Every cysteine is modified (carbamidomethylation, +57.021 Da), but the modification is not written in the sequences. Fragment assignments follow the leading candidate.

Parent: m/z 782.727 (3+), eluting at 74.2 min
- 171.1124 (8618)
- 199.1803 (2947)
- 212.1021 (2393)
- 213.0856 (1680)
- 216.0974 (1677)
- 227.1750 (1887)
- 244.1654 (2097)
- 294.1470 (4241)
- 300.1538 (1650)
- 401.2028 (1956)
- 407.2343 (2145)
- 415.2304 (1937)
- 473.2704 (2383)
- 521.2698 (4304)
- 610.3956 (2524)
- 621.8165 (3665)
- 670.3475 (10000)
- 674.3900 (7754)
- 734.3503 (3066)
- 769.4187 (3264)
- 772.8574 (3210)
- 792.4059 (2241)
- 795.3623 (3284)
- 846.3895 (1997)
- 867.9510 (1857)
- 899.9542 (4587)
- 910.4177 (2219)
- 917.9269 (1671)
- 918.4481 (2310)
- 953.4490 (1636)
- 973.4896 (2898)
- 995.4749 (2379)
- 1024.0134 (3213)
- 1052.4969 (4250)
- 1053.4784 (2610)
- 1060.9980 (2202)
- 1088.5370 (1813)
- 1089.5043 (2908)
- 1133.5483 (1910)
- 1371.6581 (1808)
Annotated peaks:
mz,ion
294.1470,y2+ +M[Oxidation]K
407.2343,y3+ +I
674.3900,y6+ +PGL
1133.5483,y10+
1371.6581,y12+ +TH
792.4059,y14++ +LV
899.9542,y16++ +SQ
973.4896,y17++ +F
1024.0134,y18++ +T
1088.5370,y19++ +E
171.1124,b2+ +GL
300.1538,b3+ +E
401.2028,b4+ +T
610.3956,y6-CH4SO+
867.9510,y16-CH4SO++
Leading candidate: GLETFSQLVTHSENEPGLIM[Oxidation]K
Confidence: 99%
Mods: oxidation on M20 | Formula: C102H164N26O35S | Order not fixed by the main ion series: G1-L2, S6-Q7, L8-V9, T10-H11, S12-E15, P16-L18, M20-K21

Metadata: Source organism: Nasonia vitripennis. The protein sample was treated with trypsin for digestion. Data acquired on Q Exactive HF.